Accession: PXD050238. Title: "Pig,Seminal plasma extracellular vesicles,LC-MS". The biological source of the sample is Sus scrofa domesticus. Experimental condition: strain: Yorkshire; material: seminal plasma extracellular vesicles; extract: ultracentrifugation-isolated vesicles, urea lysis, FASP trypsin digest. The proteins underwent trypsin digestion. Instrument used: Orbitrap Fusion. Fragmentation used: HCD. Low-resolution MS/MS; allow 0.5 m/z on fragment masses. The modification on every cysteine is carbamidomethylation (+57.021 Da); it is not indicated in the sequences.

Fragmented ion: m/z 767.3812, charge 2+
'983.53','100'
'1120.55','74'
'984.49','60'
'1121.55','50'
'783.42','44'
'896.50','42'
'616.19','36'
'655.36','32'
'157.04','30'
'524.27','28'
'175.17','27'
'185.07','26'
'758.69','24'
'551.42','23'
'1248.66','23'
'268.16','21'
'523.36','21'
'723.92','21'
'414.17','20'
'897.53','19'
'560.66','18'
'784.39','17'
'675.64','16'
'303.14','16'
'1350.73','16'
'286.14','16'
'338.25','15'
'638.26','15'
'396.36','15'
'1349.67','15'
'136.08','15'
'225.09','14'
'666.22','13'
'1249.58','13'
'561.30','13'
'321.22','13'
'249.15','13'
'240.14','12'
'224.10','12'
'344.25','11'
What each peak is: 175.17 y1 +R | 338.25 y2 +Y | 524.27 y4 +SV | 655.36 y5 +M | 783.42 y6 +Q | 896.50 y7 +L | 983.53 y8 +S | 1120.55 y9 +H | 1248.66 y10 +Q | 1349.67 y11 +T | 675.64 y11++ | 723.92 y12++ +P | 185.07 b2 +SP | 286.14 b3 +T | 414.17 b4 +Q | 551.42 b5 +H | 638.26 b6 +S | 321.22 y2-NH3 | 268.16 b3-H2O | 396.36 b4-H2O | 157.04 a2 | 523.36 a5 | 758.69 parent-H2O++ | 136.08 immonium Y | 784.39 y6 iso1 | 897.53 y7 iso1 | 984.49 y8 iso1 | 1121.55 y9 iso1 | 1249.58 y10 iso1 | 1350.73 y11 iso1
Possible identities: {"SPTQHSLQMSVYR": 0.99}
Modified residues: none | Chemical formula: C65H104N20O21S | Calculated mass: 1532.7406 Da | Explained intensity: 84% | Cleavages seen: 11 of 12 | Residues whose order the peaks leave open: S10-V11